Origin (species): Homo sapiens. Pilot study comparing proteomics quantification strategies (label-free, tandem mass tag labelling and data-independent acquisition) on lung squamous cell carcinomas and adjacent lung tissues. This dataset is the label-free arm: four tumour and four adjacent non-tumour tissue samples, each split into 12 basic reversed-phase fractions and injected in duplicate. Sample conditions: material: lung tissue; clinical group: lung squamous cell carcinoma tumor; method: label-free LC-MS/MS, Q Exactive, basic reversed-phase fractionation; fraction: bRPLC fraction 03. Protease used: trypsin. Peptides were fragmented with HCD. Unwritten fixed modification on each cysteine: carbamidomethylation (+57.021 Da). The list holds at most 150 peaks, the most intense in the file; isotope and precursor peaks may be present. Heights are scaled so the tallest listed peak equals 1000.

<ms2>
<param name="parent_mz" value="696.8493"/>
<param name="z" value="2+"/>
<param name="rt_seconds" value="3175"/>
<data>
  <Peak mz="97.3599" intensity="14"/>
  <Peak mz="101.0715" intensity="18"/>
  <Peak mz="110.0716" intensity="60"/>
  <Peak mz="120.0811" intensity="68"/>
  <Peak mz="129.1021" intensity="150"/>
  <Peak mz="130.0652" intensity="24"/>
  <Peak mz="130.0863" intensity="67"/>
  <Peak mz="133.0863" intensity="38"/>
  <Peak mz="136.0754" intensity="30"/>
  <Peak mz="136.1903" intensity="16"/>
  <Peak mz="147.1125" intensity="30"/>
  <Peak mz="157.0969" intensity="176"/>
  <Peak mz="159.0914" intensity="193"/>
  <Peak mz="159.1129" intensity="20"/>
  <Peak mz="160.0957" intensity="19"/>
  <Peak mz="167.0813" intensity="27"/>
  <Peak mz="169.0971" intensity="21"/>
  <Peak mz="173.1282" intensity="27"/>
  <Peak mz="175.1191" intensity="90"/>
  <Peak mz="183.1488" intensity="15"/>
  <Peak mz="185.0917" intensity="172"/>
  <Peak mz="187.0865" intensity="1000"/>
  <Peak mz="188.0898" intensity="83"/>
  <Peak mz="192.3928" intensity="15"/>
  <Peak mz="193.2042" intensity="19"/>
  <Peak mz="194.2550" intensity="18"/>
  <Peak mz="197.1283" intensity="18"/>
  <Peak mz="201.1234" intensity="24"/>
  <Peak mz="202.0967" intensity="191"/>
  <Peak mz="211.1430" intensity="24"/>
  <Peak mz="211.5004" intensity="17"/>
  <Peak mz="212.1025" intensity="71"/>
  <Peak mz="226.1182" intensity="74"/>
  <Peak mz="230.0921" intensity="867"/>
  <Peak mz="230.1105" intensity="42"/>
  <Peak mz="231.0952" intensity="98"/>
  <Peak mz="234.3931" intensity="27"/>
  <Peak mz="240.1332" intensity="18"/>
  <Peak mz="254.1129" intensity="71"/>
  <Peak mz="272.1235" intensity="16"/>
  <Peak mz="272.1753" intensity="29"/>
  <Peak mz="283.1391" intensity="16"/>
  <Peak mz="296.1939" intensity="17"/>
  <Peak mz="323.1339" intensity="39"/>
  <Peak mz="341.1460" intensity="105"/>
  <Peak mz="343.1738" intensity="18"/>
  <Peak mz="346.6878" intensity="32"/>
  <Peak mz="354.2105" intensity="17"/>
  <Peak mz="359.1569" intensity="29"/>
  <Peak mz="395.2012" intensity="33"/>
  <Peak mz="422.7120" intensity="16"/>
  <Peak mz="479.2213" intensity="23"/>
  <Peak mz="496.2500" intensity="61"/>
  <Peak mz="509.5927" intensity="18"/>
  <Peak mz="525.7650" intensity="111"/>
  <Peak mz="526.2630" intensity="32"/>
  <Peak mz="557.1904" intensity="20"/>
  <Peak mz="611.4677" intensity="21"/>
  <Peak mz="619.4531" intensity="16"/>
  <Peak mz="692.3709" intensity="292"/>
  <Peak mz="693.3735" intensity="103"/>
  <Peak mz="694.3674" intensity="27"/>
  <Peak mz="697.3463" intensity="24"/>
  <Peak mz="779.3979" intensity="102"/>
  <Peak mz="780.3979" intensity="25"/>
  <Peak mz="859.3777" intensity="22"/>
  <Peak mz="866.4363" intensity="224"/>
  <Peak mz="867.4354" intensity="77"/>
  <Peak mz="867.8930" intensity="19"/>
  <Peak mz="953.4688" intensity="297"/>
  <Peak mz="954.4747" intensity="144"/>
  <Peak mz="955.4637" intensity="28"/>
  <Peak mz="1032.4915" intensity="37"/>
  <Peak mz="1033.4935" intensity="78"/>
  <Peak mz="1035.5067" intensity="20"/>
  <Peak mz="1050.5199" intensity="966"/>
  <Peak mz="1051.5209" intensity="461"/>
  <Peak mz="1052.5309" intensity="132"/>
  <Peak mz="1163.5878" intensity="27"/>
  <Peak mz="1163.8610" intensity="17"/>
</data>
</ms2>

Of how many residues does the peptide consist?
12 residues long.

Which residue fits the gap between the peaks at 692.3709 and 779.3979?
Difference 87.0270, in line with serine (S) (residue mass 87.0320).

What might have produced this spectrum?
[+43.0058]-WLPSSSPVTGYR (99%)

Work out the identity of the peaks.
1050.5199 (y(10)), 230.0921 (b(1)), 1051.5209 (y(10)+i), 953.4688 (y(9)), 692.3709 (y(6)), 866.4363 (y(8)), 159.0914 (immonium W), 202.0967 (a(1)), 157.0969 (internal-PS-28), 185.0917 (internal-PS), 954.4747 (y(9)+i), 1052.5309 (y(10)+2i), 525.7650 (y(10)^2), 693.3735 (y(6)+i), 779.3979 (y(7)), 231.0952 (b(1)+i), 175.1191 (y(1)), 1033.4935 (y(10)-17), 867.4354 (y(8)+i), 254.1129 (internal-PSS-18), 496.2500 (y(4)), 1032.4915 (y(10)-18), 395.2012 (y(3)), 526.2630 (y(10)^2+i), 346.6878 (y(6)^2), 136.0754 (immonium Y), 359.1569 (internal-PSSS), 173.1282 (internal-VT-28), 1163.5878 (y(11)), 167.0813 (internal-PS-18), 780.3979 (y(7)+i), 201.1234 (internal-VT), 211.1430 (internal-LP), 479.2213 (y(4)-17), 160.0957 (immonium W+i), 197.1283 (internal-PV), 343.1738 (b(2)), 272.1235 (internal-PSS), 183.1488 (internal-LP-28)

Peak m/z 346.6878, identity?
m/z 346.6878 corresponds to y(6)^2, i.e. the last 6 residues (PVTGYR), charge 2+.